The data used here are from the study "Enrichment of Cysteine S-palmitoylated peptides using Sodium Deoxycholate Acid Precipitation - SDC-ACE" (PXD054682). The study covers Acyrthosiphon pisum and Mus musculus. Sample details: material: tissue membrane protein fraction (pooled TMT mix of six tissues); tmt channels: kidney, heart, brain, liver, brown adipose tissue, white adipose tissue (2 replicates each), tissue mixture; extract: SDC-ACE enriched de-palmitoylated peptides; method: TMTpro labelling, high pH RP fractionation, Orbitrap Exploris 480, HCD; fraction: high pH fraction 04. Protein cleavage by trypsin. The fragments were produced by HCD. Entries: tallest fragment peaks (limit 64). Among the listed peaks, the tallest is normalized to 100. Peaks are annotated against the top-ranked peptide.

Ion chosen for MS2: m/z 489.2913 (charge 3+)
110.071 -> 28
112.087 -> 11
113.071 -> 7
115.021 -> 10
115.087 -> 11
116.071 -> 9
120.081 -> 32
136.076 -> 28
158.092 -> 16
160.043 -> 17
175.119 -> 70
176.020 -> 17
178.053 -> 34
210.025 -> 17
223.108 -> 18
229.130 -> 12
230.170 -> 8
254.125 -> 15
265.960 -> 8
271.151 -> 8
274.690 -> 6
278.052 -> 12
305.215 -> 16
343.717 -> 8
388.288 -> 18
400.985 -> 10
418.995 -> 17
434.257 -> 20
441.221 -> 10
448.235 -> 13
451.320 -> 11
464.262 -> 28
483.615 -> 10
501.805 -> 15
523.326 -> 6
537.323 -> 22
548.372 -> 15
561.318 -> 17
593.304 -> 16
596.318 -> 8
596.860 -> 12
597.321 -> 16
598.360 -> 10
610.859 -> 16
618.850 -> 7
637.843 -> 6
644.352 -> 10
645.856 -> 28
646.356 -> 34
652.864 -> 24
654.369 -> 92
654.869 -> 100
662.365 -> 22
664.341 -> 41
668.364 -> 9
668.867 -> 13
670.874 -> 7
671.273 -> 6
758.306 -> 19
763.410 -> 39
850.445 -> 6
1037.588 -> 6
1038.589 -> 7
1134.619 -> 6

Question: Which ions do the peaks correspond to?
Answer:
175.12  y1
464.26  y4
593.30  y5
664.34  y6
763.41  y7
598.36  y8++
271.15  b2
501.81  b6++
537.32  b7++
610.86  b8++
158.09  y1-NH3
229.13  y2-NH3
254.13  b2-NH3
343.72  b3-NH3++
483.62  precursor-NH3+++
112.09  immonium R-NH3
120.08  immonium F
305.22  cleaved tag

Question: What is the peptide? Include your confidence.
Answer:
* NRK[+304.2071]VAEAFAR (secure)

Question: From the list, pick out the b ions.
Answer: b2, b6, b7 and b8.

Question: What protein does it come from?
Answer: Glycerol-3-phosphate dehydrogenase [NAD(+)], cytoplasmic (Gpd1, P13707, Mus musculus), residues 270 to 279.

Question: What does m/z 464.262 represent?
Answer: Identity of m/z 464.262: y4 - the last 4 residues (AFAR), charge 1+.

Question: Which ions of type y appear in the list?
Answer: y1, y4, y5, y6, y7 and y8.